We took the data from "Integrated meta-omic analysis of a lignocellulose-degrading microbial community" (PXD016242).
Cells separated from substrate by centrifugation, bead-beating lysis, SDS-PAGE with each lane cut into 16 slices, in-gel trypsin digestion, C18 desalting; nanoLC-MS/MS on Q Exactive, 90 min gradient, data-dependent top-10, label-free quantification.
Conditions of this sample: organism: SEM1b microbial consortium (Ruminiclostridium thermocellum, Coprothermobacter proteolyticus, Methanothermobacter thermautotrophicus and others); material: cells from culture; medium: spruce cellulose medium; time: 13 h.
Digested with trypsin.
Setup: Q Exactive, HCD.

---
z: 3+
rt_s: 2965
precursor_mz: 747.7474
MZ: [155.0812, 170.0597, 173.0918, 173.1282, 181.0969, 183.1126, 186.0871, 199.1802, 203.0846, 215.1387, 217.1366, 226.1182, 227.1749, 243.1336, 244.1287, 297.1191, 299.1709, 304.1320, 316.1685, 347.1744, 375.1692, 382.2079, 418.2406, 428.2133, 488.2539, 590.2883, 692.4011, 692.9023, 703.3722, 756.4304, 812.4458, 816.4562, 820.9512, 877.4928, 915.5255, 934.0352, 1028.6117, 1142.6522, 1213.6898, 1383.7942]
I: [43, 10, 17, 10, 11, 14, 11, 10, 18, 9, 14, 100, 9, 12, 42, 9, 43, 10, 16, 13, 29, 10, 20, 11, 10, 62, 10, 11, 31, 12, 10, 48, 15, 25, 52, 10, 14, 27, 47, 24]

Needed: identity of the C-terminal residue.
Lysine, symbol K.

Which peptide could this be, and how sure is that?
ATAMILEQGIANIILVGDRDK
Assignment confidence: 0.98

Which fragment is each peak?
b3-H2O (226.1182), y5 (590.2883), y8 (915.5255), y11 (1213.6898), internal-QGI (299.1709), b2-H2O (155.0812), b3 (244.1287), b4 (375.1692), y10 (1142.6522), y16++ (877.4928), y13 (1383.7942), y3 (418.2406), internal-AM (203.0846), b2 (173.0918), internal-AMI (316.1685), y15++ (820.9512), y9 (1028.6117), a4 (347.1744), y14++ (756.4304), internal-LE (243.1336), internal-QG (186.0871), internal-LEQG (428.2133), y13++ 13C (692.9023), b5 (488.2539), internal-TAM (304.1320), y17++ (934.0352), internal-IL-CO (199.1802), y15-NH3++ (812.4458), y13++ (692.4011), internal-LE-CO (215.1387), internal-IL (227.1749)

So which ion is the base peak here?
Identity of m/z 226.1182: b3-H2O - the first 3 residues (ATA), charge 1+ after loss of water.

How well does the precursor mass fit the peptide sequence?
The theoretical m/z is 747.7472, which gives an error of +0.2 ppm.

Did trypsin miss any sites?
Missed cleavage count: 1; located after R19.